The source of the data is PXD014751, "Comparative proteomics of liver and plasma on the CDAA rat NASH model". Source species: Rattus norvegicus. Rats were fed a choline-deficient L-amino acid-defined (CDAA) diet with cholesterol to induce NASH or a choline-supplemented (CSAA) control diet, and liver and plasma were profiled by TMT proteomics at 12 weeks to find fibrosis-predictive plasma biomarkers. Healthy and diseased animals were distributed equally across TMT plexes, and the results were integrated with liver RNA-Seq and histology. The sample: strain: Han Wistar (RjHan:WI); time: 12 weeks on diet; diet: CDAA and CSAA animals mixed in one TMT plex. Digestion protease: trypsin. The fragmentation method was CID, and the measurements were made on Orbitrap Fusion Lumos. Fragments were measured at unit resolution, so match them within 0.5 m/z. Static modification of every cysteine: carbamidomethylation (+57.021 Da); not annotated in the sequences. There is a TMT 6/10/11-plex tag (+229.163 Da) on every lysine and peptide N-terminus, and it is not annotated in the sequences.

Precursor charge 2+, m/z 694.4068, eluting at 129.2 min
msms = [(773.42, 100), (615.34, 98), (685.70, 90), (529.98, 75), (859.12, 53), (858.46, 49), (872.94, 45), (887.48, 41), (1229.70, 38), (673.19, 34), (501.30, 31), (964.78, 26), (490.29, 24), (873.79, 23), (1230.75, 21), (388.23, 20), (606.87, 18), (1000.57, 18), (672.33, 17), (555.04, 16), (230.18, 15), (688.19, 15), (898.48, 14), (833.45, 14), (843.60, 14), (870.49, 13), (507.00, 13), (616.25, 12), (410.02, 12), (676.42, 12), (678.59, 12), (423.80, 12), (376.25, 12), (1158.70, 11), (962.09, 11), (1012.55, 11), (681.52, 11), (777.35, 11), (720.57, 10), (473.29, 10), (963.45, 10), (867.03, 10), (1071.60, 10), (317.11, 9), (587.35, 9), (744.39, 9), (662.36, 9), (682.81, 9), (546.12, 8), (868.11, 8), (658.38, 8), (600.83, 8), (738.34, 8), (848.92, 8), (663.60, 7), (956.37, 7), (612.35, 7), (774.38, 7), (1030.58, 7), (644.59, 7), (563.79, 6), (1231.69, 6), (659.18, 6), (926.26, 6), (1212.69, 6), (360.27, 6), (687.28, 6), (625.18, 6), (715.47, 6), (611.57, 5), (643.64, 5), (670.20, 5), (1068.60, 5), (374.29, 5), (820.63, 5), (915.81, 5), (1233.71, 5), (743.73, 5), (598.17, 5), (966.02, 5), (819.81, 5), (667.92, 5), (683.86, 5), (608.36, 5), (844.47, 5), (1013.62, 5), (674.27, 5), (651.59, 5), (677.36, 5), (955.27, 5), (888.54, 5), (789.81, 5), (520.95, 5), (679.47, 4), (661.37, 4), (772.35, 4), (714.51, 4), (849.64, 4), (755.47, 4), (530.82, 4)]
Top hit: SALNPWNK (0.99)
Modified residues: only the fixed ones; Elemental formula: C58[13C]8H104N14[15N]2O16; Theoretical neutral mass: 1386.8025 Da; Matched intensity: 40%; Cleavages seen: 7 of 7; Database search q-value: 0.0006; From protein: 4-hydroxyphenylpyruvate dioxygenase (Hpd, P32755); Taxon: Rattus norvegicus; Precursor neutral mass: 1386.799 Da; Peptide ends: one end was not made by the enzyme
What each peak is: 317.11 -> b(1), 360.27 -> a(2), 376.25 -> y(1), 388.23 -> b(2), 473.29 -> a(3) or y(2)-NH3, 490.29 -> y(2), 501.30 -> b(3), 587.35 -> a(4), 615.34 -> b(4), 616.25 -> b(4) isotope, 658.38 -> y(3)-H2O, 676.42 -> y(3), 677.36 -> y(3) isotope, 685.70 -> precursor-H2O++, 755.47 -> y(4)-H2O, 773.42 -> y(4), 774.38 -> y(4) isotope, 870.49 -> y(5)-NH3 or a(6), 887.48 -> y(5), 888.54 -> y(5) isotope, 898.48 -> b(6), 1000.57 -> y(6), 1012.55 -> b(7), 1013.62 -> b(7) isotope, 1071.60 -> y(7)